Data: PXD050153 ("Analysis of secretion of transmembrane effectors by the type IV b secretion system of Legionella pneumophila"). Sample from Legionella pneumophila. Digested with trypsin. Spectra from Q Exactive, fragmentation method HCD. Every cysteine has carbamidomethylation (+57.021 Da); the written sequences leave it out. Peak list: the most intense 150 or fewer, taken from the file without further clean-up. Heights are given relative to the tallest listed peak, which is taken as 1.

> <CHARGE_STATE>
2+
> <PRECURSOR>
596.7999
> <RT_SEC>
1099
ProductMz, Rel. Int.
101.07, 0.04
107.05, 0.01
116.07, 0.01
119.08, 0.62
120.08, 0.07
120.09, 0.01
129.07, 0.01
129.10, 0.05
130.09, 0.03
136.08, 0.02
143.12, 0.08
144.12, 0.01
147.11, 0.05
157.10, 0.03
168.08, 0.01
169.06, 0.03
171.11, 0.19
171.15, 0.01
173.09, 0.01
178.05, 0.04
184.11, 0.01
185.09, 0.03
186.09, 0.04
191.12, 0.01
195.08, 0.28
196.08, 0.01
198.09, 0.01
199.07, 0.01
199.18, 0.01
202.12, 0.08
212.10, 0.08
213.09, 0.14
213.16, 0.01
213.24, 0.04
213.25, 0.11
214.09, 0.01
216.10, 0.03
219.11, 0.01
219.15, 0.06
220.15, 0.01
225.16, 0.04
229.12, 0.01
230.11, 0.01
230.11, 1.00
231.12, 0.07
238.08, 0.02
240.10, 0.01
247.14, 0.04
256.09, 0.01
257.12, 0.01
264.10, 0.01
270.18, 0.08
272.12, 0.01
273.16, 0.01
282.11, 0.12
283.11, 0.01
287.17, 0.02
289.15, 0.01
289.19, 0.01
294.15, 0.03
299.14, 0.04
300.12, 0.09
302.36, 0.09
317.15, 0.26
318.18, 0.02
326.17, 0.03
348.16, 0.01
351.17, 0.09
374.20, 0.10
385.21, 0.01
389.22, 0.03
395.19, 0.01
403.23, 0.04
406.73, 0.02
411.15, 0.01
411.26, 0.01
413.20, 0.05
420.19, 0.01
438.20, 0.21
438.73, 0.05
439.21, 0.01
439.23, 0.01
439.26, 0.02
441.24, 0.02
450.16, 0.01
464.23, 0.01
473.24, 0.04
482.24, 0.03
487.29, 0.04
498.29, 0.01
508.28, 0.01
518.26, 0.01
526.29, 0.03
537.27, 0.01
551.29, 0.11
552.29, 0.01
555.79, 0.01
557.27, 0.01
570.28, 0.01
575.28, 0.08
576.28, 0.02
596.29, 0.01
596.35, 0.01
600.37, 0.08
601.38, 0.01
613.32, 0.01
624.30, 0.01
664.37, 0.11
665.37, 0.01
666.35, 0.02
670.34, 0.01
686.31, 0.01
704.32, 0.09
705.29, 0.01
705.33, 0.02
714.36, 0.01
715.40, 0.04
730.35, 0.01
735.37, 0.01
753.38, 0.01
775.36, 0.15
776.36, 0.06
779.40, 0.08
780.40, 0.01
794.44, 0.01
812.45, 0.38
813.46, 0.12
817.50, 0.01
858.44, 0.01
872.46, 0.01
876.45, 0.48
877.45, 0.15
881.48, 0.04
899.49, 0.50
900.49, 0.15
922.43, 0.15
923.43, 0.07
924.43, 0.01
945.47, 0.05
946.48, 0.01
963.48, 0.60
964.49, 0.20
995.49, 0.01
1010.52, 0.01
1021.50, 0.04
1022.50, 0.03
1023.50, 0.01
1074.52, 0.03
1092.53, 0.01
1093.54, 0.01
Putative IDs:
- TQSPDLLSGM[Oxidation]K	0.99
PTMs: oxidation on M10; Chemical formula: C49H85N13O19S; Monoisotopic mass: 1191.5805 Da; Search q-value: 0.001
Identified fragments: b2 (230.11) | y9 (963.48) | y9-64 (899.49) | y8 (876.45) | y8-64 (812.45) | b3 (317.15) | y4 (438.20) | y9 isotope (964.49) | y9-64 isotope (900.49) | y8 isotope (877.45) | b2-17 (213.09) | y8-64 isotope (813.46) | y5 (551.29) | y6 (664.37) | y4-64 (374.20) | b3-17 (300.12) | y3 (351.17) | y7 (779.40) | b2-18 (212.10) | y6-64 (600.37) | a2 (202.12) | b2 isotope (231.12) | y1 (147.11) | y1-18 (129.10) | internal SPDL (413.20) | y9-18 (945.47) | y8^2 (438.73) | y5-64 (487.29) | immonium Q (101.07) | y7-64 (715.40) | b3-18 (299.14) | y9-18^2 (473.24) | internal QS (216.10) | internal SP-28 (157.10) | internal PDL (326.17) | y1-17 (130.09) | y10-17 (1074.52) | internal SP (185.09) | internal PDLLS (526.29) | y9^2 (482.24) | y2 (294.15) | y3-64 (287.17) | y8-64^2 (406.73) | internal PDLL (439.26) | y6 isotope (665.37) | a3 (289.15) | y7 isotope (780.40) | y8^2 isotope (439.23) | y10-18^2 (537.27) | internal QS-18 (198.09) | y8-18 (858.44) | y4 isotope (439.21) | internal DL (229.12) | y9-18 isotope (946.48) | y4-18 (420.19) | y6-64 isotope (601.38) | y5 isotope (552.29) | b6-18 (624.30)